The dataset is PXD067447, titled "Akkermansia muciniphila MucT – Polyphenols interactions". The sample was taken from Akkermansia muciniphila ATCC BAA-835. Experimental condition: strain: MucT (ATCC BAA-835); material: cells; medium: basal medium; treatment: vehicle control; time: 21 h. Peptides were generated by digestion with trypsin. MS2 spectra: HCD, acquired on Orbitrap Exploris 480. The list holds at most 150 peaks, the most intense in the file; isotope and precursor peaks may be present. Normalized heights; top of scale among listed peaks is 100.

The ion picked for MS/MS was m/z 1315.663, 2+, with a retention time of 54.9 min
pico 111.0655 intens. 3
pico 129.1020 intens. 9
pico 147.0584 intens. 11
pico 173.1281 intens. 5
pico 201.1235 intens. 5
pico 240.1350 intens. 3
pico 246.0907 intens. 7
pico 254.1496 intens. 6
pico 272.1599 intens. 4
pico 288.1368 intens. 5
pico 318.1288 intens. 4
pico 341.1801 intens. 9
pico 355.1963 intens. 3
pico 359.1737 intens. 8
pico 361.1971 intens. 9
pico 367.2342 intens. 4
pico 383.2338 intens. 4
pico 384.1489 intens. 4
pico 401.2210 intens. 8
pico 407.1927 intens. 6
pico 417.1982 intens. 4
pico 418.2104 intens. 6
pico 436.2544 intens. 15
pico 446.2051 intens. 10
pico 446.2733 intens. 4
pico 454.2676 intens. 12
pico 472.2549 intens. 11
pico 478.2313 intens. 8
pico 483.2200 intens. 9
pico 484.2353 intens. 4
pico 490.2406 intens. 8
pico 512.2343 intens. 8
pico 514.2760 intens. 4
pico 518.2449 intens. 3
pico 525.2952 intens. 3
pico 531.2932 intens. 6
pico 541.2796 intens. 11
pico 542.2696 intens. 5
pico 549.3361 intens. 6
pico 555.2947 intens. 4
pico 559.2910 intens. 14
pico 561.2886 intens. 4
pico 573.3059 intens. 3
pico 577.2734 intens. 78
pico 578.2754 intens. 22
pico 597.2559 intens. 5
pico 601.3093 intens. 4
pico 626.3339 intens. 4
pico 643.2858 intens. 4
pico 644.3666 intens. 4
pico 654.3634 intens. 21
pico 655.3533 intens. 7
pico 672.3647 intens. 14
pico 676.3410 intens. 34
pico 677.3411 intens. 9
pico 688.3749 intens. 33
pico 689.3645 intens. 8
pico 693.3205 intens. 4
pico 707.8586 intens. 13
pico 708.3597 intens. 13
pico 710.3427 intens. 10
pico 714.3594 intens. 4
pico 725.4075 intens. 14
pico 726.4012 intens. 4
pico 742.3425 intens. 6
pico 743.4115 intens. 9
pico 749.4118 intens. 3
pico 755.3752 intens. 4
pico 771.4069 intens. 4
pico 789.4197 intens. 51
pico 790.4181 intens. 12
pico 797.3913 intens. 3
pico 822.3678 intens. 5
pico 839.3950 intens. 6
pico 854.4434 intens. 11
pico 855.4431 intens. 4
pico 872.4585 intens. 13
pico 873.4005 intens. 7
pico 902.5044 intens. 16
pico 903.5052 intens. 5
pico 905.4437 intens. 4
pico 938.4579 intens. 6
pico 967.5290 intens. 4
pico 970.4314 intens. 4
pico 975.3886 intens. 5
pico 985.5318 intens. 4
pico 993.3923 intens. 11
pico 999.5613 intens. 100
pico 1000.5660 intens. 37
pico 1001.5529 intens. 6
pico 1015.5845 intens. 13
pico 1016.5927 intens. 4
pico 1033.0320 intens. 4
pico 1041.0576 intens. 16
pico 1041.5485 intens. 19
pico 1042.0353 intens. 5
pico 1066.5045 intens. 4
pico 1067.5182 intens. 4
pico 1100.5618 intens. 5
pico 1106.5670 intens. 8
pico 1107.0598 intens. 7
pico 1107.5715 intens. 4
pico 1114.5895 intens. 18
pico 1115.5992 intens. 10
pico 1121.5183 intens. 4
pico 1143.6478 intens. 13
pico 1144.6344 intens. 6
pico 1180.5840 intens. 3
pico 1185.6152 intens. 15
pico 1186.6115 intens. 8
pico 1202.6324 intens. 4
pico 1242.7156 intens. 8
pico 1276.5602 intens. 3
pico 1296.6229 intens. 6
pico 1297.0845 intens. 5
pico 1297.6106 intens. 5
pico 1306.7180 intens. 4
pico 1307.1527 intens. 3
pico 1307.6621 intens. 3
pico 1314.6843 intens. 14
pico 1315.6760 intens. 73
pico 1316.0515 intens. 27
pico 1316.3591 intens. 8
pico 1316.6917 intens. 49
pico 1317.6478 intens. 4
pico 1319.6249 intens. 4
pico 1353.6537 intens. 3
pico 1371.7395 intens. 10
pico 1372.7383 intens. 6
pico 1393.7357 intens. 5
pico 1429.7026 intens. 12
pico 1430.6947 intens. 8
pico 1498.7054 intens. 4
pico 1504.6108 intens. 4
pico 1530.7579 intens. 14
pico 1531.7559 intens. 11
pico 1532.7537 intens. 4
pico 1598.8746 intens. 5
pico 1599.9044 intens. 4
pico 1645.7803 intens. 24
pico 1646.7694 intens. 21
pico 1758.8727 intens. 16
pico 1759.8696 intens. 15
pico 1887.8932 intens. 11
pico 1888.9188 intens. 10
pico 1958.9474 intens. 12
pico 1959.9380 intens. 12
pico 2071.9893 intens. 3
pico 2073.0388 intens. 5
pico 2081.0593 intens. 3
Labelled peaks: 173.1281: a2+ | 201.1235: b2+ | 246.0907: int(AC(pam)) | 254.1496: b3-H2O+ | 272.1599: b3+ | 288.1368: int(C(pam)L) | 359.1737: int(AC(pam)L) | 361.1971: y2+ | 401.2210: int(C(pam)LL) | 418.2104: a4+ | 446.2051: b4+ | 472.2549: int(AC(pam)LL) | 490.2406: y3+ | 531.2932: a5+ | 541.2796: b5-H2O+ | 559.2910: b5+ | 577.2734: y4+ | 578.2754: y4+ isotope | 654.3634: b6-H2O+ | 672.3647: b6+ | 676.3410: y5+ | 677.3411: y5+ isotope | 725.4075: b7-H2O+ | 743.4115: b7+ | 771.4069: y6-H2O+ | 789.4197: y6+ | 790.4181: y6+ isotope | 854.4434: b8-H2O+ | 855.4431: b8-H2O+ isotope | 872.4585: b8+ | 902.5044: y7+ | 903.5052: y7+ isotope | 967.5290: b9-H2O+ | 985.5318: b9+ | 999.5613: y8+ | 1000.5660: y8+ isotope | 1100.5618: b10+ | 1114.5895: y9+ | 1115.5992: y9+ isotope | 1185.6152: y10+ | 1186.6115: y10+ isotope | 1307.1527: precursor-NH3++ | 1307.6621: precursor-NH3++ isotope | 1429.7026: y12+ | 1430.6947: y12+ isotope | 1498.7054: b14-H2O+ | 1530.7579: y13+ | 1531.7559: y13+ isotope | 1532.7537: y13+ 2nd isotope | 1645.7803: y14+ | 1758.8727: y15+ | 1759.8696: y15+ isotope | 1887.8932: y16+ | 1958.9474: y17+ | 1959.9380: y17+ isotope | 2071.9893: y18+
Possible sequences:
1. TVAC(pam)LLAELDTDEADPLLVSERW (prob. 90%)
Formula: C115H184N28O40S | Theoretical neutral mass: 2629.2945 Da | Share of listed intensity explained: 52% | Bonds covered: 19 of 22 | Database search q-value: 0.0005 | Taxon: Akkermansia muciniphila | Neutral mass: 2629.311 Da | Residues whose order the peaks leave open: T1-V2, D12-E13, R22-W23